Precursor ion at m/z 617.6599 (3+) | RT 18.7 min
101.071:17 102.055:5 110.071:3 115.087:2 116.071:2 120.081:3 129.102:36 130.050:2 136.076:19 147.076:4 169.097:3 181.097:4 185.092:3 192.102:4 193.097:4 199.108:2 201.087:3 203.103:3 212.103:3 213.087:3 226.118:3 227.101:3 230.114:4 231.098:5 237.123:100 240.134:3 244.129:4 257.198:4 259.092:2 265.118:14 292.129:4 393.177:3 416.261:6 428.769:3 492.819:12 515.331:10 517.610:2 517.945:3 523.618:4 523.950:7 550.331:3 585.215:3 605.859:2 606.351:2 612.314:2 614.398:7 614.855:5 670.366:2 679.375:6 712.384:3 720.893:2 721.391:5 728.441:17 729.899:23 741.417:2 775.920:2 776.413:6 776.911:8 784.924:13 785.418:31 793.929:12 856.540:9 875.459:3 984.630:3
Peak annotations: 147.08 is y1+ | 416.26 is y3+ | 515.33 is y4+ | 614.40 is y5+ | 728.44 is y6+ | 856.54 is y7+ | 428.77 is y7++ | 984.63 is y8+ | 492.82 is y8++ | 550.33 is y9++ | 614.86 is y10++ | 679.38 is y11++ | 729.90 is y12++ | 793.93 is y13++ | 875.46 is y14++ | 265.12 is b2+ | 393.18 is b3+ | 130.05 is y1-NH3+ | 670.37 is y11-H2O++ | 720.89 is y12-H2O++ | 721.39 is y12-NH3++ | 784.92 is y13-H2O++ | 785.42 is y13-NH3++ | 237.12 is a2+ | 203.10 is int. TE-CO | 212.10 is int. QT-H2O | 213.09 is int. TE-H2O | 230.11 is int. QT | 231.10 is int. TE | 244.13 is int. DK | 257.20 is int. KK | 259.09 is int. EE | 292.13 is int. YQ | 101.07 is imm. Q | 102.06 is imm. E | 136.08 is imm. Y
Rank 1: TYQTEEDKKNVVRLQ
How sure: very strong
Modifications: none
Elemental formula: C79H131N23O28
Bond coverage: 13 of 14
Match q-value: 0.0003
Neutral mass: 1849.958 Da
Stretches of unproven order: R13-L14

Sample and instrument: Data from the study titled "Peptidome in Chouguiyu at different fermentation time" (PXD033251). Sample from Siniperca chuatsi. Fish homogenised in 0.01 M HCl, ethanol precipitation of protein, desalting, lyophilisation, Oasis HLB and MCX cleanup; Easy-nLC 1200 C18 90 min gradient, Q Exactive HF-X positive mode, m/z 350-1500, data-dependent top-20 MS/MS. The sample: material: fermented fish (Chouguiyu); treatment: spontaneous fermentation; time: 8 days fermentation; extract: peptide extract (0.01 M HCl, ethanol deproteinised). Measurement was carried out with no protease digestion. Tandem mass spectra were obtained by HCD.